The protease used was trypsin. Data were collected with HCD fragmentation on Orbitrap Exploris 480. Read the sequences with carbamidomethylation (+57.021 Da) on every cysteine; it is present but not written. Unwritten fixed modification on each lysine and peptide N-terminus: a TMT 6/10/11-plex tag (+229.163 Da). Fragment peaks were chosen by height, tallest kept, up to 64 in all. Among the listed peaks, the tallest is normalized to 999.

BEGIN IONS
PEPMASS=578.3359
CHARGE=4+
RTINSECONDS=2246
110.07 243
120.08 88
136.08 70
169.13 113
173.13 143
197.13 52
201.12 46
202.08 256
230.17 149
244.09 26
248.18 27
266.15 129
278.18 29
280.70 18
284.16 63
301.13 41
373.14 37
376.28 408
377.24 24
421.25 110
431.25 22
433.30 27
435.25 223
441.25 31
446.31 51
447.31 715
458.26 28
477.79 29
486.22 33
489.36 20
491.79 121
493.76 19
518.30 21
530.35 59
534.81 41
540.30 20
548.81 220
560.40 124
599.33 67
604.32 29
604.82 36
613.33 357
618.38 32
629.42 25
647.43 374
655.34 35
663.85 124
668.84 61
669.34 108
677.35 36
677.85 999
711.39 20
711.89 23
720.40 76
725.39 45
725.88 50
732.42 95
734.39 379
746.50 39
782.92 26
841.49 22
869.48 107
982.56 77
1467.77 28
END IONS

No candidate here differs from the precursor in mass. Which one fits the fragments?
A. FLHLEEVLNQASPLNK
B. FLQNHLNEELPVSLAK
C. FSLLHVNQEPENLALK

It is B, FLQNHLNEELPVSLAK. b and y ions matched to peaks: 2 for A, 19 for B and 5 for C.

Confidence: almost certain, 99%
Explained peaks:
110.07  immonium H
120.08  immonium F
169.13  int PV-28
173.13  int SL-28
197.13  int PV
201.12  int SL
230.17  tag ion
244.09  int NE
266.15  int PVS-18
280.70  y3^2
284.16  int PVS
373.14  int NEE
376.28  y1
377.24  b1
435.25  b5^2
447.31  y2
486.22  int LNEE
491.79  b6^2
540.30  b7-17^2
548.81  b7^2
560.40  y3
604.32  b8-18^2
604.82  b8-17^2
613.33  b8^2
618.38  b3
629.42  y4-18
647.43  y4
668.84  b9-18^2
669.34  b9-17^2
677.85  b9^2
725.39  b10-18^2
725.88  b10-17^2
732.42  b4
734.39  b10^2
746.50  y5
782.92  b11^2
841.49  a5
869.48  b5
982.56  b6
1467.77  b10